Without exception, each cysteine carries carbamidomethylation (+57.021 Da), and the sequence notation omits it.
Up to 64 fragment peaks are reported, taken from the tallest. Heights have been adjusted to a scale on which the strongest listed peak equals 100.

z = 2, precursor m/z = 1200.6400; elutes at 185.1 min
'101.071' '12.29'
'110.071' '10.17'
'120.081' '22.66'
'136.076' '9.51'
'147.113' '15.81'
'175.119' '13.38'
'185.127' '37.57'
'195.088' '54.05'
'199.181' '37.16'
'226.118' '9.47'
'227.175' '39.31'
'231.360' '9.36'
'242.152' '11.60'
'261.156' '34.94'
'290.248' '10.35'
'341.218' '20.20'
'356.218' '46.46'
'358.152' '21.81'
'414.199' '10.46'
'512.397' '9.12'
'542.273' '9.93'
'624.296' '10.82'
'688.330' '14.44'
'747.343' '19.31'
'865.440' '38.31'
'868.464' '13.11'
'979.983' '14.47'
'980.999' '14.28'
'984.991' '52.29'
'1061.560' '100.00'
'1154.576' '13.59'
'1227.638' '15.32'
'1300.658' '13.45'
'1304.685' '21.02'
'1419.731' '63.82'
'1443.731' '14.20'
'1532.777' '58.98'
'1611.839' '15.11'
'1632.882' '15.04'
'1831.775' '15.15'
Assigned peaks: y1 (147.113), y2 (261.156), y7 (865.440), y9 (1061.560), y12 (1304.685), y14 (1532.777), b2 (227.175), b3 (356.218), a2 (199.181), int IGEN (414.199), int PVSQFE (688.330), immonium Q (101.071), immonium F (120.081)
Rank 1: LIEIGENVLN[+0.9840]GSVPVSQFEINK
Probability correct: 0.90
Molecular formula: C107H174N26O36
Calculated mass: 2399.2584 Da
Protein match: DNA polymerase alpha catalytic subunit (POLA1, P09884)
Organism: Homo sapiens
Observed mass: 2399.265 Da
Stretches of unproven order: I4-V8, L9-N10, G11-V13, P14-V15, S16-I20

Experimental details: Sample source (organism): Homo sapiens. The sample: material: formalin-fixed paraffin-embedded tumor tissue; clinical group: diffuse large B-cell lymphoma; mixed: patient tumor and super-SILAC cell line standard; extract: tryptic peptides, strong anion exchange fractionation. Proteins were proteolysed with trypsin. Fragmentation type: HCD.